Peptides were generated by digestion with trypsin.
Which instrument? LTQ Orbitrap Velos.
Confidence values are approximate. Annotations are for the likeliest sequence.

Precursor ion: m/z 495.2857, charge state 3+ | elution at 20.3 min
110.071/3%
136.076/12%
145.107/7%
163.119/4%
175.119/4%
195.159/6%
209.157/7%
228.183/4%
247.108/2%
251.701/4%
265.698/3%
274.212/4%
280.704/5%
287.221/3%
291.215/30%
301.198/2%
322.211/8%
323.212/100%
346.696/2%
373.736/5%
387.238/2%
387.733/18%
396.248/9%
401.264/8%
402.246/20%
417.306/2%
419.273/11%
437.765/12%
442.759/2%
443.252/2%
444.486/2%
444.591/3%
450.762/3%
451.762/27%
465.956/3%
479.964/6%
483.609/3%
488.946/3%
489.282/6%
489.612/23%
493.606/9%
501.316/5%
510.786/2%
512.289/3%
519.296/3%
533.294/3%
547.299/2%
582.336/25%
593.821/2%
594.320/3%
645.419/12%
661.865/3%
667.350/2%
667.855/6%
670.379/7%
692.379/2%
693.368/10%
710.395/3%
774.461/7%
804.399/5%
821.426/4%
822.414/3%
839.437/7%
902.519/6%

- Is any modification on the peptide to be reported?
  Yep: an iTRAQ 4-plex tag on the N-terminus, an iTRAQ 4-plex tag on K1 and an iTRAQ 4-plex tag on K8.

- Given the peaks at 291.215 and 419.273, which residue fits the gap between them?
  The gap is 128.058, which matches glutamine (Q), residue mass 128.059.

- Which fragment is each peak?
  291.22 (y1 +K[+144.1021]); 419.27 (y2 +Q); 582.34 (y3 +Y); 710.40 (y4 +Q); 839.44 (y5 +E); 417.31 (b1 +[+144.1021]-K[+144.1021]); 209.16 (b1++); 265.70 (b2++ +L); 645.42 (b3 +D); 323.21 (b3++); 774.46 (b4 +E); 387.73 (b4++); 902.52 (b5 +Q); 451.76 (b5++); 533.29 (b6++ +Y); 401.26 (y2-H2O); 402.25 (y2-NH3); 692.38 (y4-H2O); 693.37 (y4-NH3); 821.43 (y5-H2O); 822.41 (y5-NH3); 442.76 (b5-H2O++); 443.25 (b5-NH3++); 489.28 (parent-H2O+++); 489.61 (parent-NH3+++); 136.08 (imm(Y)); 145.11 (cleaved tag)

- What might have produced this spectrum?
  [+144.1021]-K[+144.1021]LDEQYQK[+144.1021]
Certainty: 0.99

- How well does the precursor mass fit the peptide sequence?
  The error is -3.7 ppm, given a calculated m/z of 495.2875.

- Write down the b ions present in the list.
  b1, b2, b3, b4, b5 and b6.

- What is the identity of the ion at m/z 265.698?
  m/z 265.698 represents b2++, namely the first 2 residues (KL), charge 2+.